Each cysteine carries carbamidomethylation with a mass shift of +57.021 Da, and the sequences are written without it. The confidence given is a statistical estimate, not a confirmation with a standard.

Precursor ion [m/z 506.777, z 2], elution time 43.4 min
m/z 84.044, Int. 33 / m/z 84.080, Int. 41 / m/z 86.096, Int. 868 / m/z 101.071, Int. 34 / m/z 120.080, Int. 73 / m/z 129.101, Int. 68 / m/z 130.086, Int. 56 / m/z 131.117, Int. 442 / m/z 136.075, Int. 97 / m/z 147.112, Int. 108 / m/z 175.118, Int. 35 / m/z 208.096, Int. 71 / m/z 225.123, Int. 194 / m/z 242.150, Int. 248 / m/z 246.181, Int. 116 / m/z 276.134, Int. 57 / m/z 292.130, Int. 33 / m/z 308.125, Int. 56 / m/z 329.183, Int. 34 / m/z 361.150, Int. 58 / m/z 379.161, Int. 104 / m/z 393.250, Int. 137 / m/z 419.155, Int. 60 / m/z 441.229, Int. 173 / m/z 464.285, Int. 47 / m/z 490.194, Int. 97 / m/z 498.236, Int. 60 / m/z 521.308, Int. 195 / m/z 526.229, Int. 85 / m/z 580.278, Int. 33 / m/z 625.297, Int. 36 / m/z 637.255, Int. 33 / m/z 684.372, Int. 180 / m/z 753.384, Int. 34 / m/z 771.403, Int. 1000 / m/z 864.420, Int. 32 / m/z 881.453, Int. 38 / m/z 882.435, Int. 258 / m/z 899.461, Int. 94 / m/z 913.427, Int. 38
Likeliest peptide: LQSYGAFVK (confidence 0.99)
Modified residues: none | Calculated monoisotopic mass: 1011.5389 Da | Matched intensity: 81% | Cleavages seen: 8 of 8 | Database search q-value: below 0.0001 | Protein match: S1 RNA binding domain-containing protein (TGME49_211670, A0A125YJ44) | Residues: 42-50 | Protein's organism: Toxoplasma gondii | Measured neutral mass: 1011.539 Da | Residues whose order the peaks leave open: none
Identified fragments: 771.403 is y7+, 86.096 is imm L/I, 882.435 is y8-NH3+, 242.150 is b2+, 521.308 is y5+, 225.123 is b2-NH3+, 684.372 is y6+, 441.229 is y8-H2O++, 393.250 is y3+, 246.181 is y2+, 147.112 is y1+, 379.161 is int QSY, 136.075 is imm Y, 899.461 is y8+, 120.080 is imm F, 129.101 is y1-H2O+, 361.150 is int QSY-H2O, 276.134 is int GAF, 308.125 is int SYG, 130.086 is y1-NH3+, 464.285 is y4+, 84.080 is imm K-NH3, 881.453 is y8-H2O+, 329.183 is b3+, 101.071 is imm Q, 84.044 is imm Q-NH3, 292.130 is int YGA

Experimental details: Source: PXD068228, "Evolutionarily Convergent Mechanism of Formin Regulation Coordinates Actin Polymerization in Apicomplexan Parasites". The sample was prepared from Toxoplasma gondii ME49. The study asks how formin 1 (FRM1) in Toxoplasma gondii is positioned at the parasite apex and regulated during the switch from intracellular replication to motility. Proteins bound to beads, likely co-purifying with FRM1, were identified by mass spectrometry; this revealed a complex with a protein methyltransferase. Experimental condition: strain: ME49; extract: in-gel tryptic digest. Proteins were cut into peptides with trypsin. The mass spectrometer was Orbitrap Eclipse.